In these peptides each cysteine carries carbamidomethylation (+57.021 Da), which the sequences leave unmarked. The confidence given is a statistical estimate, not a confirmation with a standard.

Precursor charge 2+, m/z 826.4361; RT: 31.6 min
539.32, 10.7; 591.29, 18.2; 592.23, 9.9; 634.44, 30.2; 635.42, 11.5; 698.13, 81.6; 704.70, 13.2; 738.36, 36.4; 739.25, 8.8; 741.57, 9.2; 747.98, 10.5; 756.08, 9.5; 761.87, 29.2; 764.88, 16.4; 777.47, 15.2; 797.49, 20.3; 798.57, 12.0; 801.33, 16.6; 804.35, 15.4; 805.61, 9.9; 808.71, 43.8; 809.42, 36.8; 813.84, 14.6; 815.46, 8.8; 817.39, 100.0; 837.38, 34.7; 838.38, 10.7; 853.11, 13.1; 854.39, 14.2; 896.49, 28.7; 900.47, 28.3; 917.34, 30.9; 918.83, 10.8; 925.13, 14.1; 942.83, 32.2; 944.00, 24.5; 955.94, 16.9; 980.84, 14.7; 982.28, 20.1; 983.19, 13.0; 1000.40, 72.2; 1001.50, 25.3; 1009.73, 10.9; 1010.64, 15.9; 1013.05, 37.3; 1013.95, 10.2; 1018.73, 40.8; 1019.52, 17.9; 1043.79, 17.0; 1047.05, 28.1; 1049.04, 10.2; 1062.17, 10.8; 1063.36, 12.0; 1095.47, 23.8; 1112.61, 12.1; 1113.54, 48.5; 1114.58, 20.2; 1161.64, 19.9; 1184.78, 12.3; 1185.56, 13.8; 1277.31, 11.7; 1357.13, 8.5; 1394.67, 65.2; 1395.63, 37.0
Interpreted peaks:
y5	591.29
y6 +F	738.36
y7 +V	837.38
y8 +Y	1000.40
y9 +L	1113.54
y12 +PLA	1394.67
y12++	698.13
y13++ +K	761.87
b5	539.32
b7 +LY	815.46
y9-H2O	1095.47
b6-H2O	634.44
b7-H2O	797.49
b8-H2O	896.49
p-H2O++	817.39
y6 iso1	739.25
b7-H2O iso1	798.57
y7 iso1	838.38
y8 iso1	1001.50
y9 iso1	1114.58
y12 iso1	1395.63
Peptide call: EKPLALYVFSNNEK (confidence 0.99)
Chemical formula: C76H118N18O23; Calculated mass: 1650.8617 Da; Precursor mass error: -2.5 ppm; Share of listed intensity explained: 49%; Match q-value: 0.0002; Protein match: Aldehyde dehydrogenase, dimeric NADP-preferring (Aldh3a1, P11883); Location: 359-372; Observed mass: 1650.858 Da; Order taken from the database: P3-A5, S10-K14

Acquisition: The sample analysed here came from Rattus norvegicus. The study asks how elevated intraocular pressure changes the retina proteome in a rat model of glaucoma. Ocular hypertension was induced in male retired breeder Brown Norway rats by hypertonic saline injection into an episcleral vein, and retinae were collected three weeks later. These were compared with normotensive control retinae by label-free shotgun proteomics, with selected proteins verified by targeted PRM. Sample details: strain: Brown Norway; material: retina; health: ocular hypertension; treatment: hypertonic saline episcleral vein injection; time: 3 weeks after ocular hypertension. The digest was prepared with trypsin. MS instrument: LTQ Orbitrap Velos. Expect fragment mass errors of up to 0.5 m/z.